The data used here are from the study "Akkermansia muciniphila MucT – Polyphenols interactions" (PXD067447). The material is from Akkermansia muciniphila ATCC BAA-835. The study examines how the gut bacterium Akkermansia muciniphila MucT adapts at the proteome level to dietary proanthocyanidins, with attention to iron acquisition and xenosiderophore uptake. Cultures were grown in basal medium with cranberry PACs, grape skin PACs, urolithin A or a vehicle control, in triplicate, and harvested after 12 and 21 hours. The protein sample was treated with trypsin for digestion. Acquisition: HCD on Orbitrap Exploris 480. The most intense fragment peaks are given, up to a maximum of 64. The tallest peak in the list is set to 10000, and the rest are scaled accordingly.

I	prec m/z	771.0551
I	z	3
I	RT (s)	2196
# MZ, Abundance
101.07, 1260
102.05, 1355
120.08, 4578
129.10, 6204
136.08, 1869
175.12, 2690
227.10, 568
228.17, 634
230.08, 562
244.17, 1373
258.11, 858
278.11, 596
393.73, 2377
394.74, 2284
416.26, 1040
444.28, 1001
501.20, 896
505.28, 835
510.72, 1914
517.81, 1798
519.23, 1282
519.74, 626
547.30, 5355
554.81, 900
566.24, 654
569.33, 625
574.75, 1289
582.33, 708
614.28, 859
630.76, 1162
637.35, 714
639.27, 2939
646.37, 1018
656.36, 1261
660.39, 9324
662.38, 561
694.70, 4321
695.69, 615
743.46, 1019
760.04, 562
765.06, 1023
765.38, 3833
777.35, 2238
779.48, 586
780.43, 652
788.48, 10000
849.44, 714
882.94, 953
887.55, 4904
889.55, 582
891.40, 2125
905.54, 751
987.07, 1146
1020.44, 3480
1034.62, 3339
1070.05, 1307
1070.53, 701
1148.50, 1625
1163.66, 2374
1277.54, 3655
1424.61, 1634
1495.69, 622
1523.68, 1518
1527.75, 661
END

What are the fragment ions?
788.48 -> y6+, 660.39 -> y5+, 547.30 -> y4+, 887.55 -> y7+, 120.08 -> imm F, 694.70 -> y16+++, 765.38 -> precursor-NH3+++, 1277.54 -> b10+, 1020.44 -> b8+, 1034.62 -> y8+, 639.27 -> b10++, 175.12 -> y1+, 1163.66 -> y9+, 394.74 -> y6++, 777.35 -> b6+, 891.40 -> b7+, 510.72 -> b8++, 136.08 -> imm Y, 517.81 -> y8++, 1424.61 -> b11+, 1148.50 -> b9+, 1523.68 -> b12+, 102.05 -> imm E, 574.75 -> b9++, 656.36 -> y15+++, 101.07 -> imm Q, 630.76 -> b10-NH3++, 416.26 -> y3+, 765.06 -> precursor-H2O+++, 646.37 -> y10++, 444.28 -> y7++, 882.94 -> b14++, 258.11 -> int(EQ), 849.44 -> y13++, 637.35 -> y10-H2O++, 582.33 -> y9++, 566.24 -> b9-NH3++, 228.17 -> int(VK), 1495.69 -> a12+, 278.11 -> int(YN), 230.08 -> b2+

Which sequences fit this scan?
NDDRLYNEQEFVKIMQLR
Probability: 0.99
Also possible: none